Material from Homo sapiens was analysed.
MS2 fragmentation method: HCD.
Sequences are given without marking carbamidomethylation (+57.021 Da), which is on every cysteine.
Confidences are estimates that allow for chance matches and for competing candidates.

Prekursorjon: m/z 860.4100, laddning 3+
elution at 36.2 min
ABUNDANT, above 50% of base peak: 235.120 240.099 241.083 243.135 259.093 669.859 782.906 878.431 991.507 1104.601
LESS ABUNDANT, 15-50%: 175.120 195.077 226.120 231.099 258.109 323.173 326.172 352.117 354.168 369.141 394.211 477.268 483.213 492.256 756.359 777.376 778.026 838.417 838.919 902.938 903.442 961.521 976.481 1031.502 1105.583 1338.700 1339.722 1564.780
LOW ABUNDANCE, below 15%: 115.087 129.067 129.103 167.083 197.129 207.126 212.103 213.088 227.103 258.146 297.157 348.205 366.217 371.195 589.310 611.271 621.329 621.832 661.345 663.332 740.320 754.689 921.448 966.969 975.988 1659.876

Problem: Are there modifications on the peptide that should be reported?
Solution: Nope.

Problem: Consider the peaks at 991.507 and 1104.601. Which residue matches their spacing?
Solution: The gap is 113.094, which matches leucine or isoleucine (L/I), residue mass 113.084.

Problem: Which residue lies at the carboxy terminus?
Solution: K, that is, lysine.

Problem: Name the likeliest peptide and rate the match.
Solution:
- EELEQEQEPEPHLLTNGETTQK	near certain

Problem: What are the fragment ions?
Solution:
129.103	y1-18
207.126	internal PH-28
227.103	internal EP
231.099	a2
235.120	internal PH
240.099	internal EQ-18
241.083	b2-18
243.135	internal EL
258.109	internal EQ
258.146	y2-17
259.093	b2
348.205	internal PHL
354.168	b3-18
371.195	internal LEQ
477.268	y4
483.213	b4-18
611.271	b5-18
621.329	y11^2
621.832	y11^2 13C
661.345	y12-17^2
663.332	y6
669.859	y12^2
740.320	b6-18
777.376	y7
782.906	y14^2
838.417	y15-18^2
838.919	y15-17^2
878.431	y8
902.938	y16-17^2
903.442	y16-17^2 13C
966.969	y17-18^2
975.988	y17^2
991.507	y9
1031.502	y18-17^2
1104.601	y10
1338.700	y12
1564.780	y14

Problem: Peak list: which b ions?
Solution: b2.